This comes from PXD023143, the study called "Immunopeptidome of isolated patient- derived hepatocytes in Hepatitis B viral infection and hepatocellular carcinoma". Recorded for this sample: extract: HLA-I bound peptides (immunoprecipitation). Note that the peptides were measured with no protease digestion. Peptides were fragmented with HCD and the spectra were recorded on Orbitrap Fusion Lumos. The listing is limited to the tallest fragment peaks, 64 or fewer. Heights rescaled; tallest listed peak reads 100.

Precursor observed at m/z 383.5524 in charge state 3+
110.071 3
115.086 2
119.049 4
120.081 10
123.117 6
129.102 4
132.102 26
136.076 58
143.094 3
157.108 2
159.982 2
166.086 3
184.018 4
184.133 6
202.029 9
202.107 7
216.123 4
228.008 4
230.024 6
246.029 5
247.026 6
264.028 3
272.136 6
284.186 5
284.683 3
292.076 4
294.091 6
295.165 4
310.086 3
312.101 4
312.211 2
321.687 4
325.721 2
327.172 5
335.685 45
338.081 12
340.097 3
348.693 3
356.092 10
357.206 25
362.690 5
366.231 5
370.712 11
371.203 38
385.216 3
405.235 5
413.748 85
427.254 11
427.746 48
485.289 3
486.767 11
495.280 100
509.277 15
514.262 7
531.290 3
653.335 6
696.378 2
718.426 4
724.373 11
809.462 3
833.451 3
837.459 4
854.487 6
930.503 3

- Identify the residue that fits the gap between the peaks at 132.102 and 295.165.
  The gap amounts to 163.063; the matching residue is tyrosine (Y) at residue mass 163.063.

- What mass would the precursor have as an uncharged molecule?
  1147.635 Da [(m/z − 1.00728) × 3].

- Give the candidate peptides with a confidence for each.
  RDLERALYL
Estimated confidence: confident, 99%
Runners-up: none found

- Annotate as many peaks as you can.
  m/z 136.076: Imm-Y
m/z 427.746: b7(2+)
m/z 335.685: b5(2+)
m/z 371.203: b6(2+)
m/z 132.102: y1
m/z 509.277: b8(2+)
m/z 724.373: b6-NH3
m/z 514.262: b4
m/z 653.335: b5-NH3
m/z 854.487: b7
m/z 272.136: b2
m/z 327.172: b5-NH3(2+)
m/z 362.690: b6-NH3(2+)
m/z 837.459: b7-NH3
m/z 295.165: y2
m/z 385.216: b3

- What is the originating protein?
  Antigen peptide transporter 2 (TAP2, Q03519), residues 369 to 377.

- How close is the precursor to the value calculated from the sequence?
  The m/z should be 383.5523 in theory, so the error is +0.4 ppm.

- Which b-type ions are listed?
  b2, b3, b4, b5, b6, b7 and b8.